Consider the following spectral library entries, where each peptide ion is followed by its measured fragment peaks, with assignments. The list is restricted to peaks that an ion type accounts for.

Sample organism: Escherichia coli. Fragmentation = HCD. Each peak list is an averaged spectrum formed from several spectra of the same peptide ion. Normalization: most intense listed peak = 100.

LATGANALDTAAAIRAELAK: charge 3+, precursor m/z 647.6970
147.113 59 y1+
157.134 100 a2+
200.140 84 y2-H2O+
201.124 60 y2-NH3+
218.151 37 y2+
226.119 24 int. TAA-H2O
244.130 73 int. TAA
325.188 26 b4-H2O+
331.235 21 y3+
557.834 36 y11++
615.348 56 y12++
671.890 74 y13++
687.415 20 y6+
707.409 50 y14++
764.430 57 y15++
799.948 27 y16++
828.460 46 y17++
871.534 34 y8+
878.984 43 y18++
942.575 49 y9+
1013.609 37 y10+
1114.662 43 y11+
1229.688 66 y12+
1342.772 28 y13+
Confidence: almost certain